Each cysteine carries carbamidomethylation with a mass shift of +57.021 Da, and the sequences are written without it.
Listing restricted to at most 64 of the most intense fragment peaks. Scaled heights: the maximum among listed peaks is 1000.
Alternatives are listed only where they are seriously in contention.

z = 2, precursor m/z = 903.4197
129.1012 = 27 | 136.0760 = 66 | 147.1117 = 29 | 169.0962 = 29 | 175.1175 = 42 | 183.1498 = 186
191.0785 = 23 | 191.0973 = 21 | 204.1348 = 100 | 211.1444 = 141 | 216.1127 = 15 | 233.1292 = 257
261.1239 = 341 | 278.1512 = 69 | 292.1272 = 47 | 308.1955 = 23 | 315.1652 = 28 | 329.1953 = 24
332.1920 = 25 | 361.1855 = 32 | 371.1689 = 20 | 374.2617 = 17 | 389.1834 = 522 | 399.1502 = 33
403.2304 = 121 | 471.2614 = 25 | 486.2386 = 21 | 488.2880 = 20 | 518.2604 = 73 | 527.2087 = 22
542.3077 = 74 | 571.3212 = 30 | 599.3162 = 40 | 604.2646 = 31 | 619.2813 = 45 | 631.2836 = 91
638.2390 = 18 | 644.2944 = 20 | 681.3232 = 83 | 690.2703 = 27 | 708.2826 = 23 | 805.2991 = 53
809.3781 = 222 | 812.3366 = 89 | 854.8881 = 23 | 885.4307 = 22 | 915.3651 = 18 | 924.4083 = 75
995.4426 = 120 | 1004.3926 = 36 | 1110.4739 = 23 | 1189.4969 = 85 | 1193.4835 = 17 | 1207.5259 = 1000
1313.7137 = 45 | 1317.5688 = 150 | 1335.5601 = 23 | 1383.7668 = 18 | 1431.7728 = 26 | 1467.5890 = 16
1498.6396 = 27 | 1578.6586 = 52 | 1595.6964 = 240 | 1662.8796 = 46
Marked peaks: y1-H2O (129.1012), imm Y (136.0760), y1 (147.1117), a2 (183.1498), y2 (204.1348), b2 (211.1444), int(PY-CO) (233.1292), int(PY) (261.1239), int(YQ) (292.1272), b3 (308.1955), y3-NH3 (315.1652), y3 (332.1920), int(PYQ) (389.1834), int(PDAD) (399.1502), y4 (403.2304), b4 (471.2614), y5 (518.2604), int(PDADGA) (527.2087), a5 (571.3212), b5 (599.3162), y12++ (604.2646), y6 (681.3232), y8 (809.3781), y16++ (854.8881), y9 (924.4083), y10 (995.4426), y11 (1110.4739), y12-H2O (1189.4969), y12 (1207.5259), y13-H2O (1317.5688), y13 (1335.5601), y14 (1498.6396), y15-NH3 (1578.6586), y15 (1595.6964)
Best hit: PLPYQPDADGAYDAQGK [near certain]
Modified residues: none
Elemental formula: C80H116N20O28
Theoretical neutral mass: 1804.8268 Da
Mass error: -1.1 ppm
Backbone bonds with an ion: 15 of 16
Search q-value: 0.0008
Observed mass: 1804.825 Da
Order taken from the database: G10-A11

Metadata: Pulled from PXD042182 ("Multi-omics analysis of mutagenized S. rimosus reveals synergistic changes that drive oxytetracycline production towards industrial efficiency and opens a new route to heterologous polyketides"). Sample from Streptomyces rimosus subsp. rimosus. Experimental condition: material: cells. The peptides come from proteins digested with trypsin. The instrument used was Q Exactive HF. Charge deconvolution was applied to those fragments whose charge was readable.